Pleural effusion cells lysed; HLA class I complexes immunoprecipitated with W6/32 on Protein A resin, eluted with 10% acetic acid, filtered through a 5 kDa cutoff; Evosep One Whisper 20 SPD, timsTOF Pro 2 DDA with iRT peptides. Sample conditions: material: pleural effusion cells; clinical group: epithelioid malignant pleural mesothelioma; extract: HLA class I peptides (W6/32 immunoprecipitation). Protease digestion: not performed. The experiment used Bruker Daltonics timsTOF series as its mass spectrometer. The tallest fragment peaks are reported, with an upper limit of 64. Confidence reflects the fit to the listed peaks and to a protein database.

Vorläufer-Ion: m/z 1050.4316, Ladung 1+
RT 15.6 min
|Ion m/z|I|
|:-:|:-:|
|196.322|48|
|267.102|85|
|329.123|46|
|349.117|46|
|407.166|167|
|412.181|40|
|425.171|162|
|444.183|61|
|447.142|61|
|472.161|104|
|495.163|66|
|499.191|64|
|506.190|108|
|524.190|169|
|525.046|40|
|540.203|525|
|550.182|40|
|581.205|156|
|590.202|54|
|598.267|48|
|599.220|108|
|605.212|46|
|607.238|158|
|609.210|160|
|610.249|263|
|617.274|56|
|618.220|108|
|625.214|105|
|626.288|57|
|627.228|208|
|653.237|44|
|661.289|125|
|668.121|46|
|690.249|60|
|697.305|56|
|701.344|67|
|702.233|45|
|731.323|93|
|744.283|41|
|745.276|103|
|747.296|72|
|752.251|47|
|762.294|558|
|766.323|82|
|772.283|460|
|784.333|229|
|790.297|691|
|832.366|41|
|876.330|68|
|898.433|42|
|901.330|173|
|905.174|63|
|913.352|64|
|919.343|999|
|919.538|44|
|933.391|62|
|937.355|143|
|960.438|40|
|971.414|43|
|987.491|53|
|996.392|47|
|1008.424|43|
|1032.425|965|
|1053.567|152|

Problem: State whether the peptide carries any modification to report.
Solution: The answer is no.

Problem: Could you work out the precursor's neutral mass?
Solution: First m/z − 1.00728, then × 1: 1049.424 Da.

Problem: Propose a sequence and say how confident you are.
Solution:
#1 HEGTDSYEL (99%)

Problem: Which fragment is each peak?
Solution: b2 267.10; b4-H2O 407.17; b4 425.17; internal DSYE 495.16; b5 540.20; b6-H2O 609.21; y5 626.29; b6 627.23; a7 762.29; y7-H2O 766.32; b7-H2O 772.28; y7 784.33; b7 790.30; b8-H2O 901.33; y8 913.35; b8 919.34; precursor-H2O 1032.43

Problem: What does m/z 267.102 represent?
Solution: The peak at m/z 267.102 belongs to b2, i.e. the first 2 residues (HE), charge 1+.